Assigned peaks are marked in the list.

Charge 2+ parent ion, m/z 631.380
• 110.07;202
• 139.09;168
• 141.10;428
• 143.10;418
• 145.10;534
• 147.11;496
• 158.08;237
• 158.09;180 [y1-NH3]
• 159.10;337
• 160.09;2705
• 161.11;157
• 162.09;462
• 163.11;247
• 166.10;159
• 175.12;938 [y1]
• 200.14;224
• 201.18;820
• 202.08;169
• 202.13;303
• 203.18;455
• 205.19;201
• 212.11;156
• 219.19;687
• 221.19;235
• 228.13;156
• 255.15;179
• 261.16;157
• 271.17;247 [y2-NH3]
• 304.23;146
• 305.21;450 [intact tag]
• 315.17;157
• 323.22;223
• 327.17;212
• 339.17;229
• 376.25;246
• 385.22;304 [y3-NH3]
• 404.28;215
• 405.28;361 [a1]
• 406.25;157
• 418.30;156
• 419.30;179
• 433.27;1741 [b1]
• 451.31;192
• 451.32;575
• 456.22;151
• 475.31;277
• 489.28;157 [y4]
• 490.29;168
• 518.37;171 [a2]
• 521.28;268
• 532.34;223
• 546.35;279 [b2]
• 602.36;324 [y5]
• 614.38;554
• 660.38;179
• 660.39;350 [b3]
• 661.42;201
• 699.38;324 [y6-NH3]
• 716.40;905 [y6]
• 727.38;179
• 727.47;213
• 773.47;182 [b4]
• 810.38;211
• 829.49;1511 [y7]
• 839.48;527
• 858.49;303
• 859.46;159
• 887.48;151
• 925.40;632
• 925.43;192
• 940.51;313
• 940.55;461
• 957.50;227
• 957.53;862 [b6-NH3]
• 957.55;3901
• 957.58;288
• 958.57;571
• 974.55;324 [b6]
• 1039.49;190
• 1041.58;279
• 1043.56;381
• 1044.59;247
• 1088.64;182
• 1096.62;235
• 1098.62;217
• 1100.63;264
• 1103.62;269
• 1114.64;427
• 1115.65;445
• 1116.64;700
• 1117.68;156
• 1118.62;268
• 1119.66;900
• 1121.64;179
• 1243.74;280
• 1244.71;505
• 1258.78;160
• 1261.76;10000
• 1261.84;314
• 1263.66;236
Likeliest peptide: [iTRAQ8plex]-QINLSNIR
Probability correct: 99%
Runners-up: n/a
Calculated monoisotopic mass: 1260.7457 Da
Intensity explained: 19%
Bond coverage: 6 of 7
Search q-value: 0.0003
Protein match: Staphylococcal nuclease domain-containing protein 1 (Snd1, Q78PY7)
Taxon: Mus musculus
Order not shown by the fragments: S5-N6

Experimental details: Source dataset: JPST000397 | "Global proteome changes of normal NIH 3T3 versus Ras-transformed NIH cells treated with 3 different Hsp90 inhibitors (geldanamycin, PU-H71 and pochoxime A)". Organism(s): Mus musculus. Sample conditions: material: cultured fibroblast cells; time: 24 h treatment; medium: DMEM with 10% fetal bovine serum; mixed in run: normal NIH-3T3 and Ras-transformed NIH-3T3 cells treated with vehicle (DMSO), geldanamycin, PU-H71 or pochoxime A. Protease: trypsin. Analysis was carried out on TripleTOF 5600.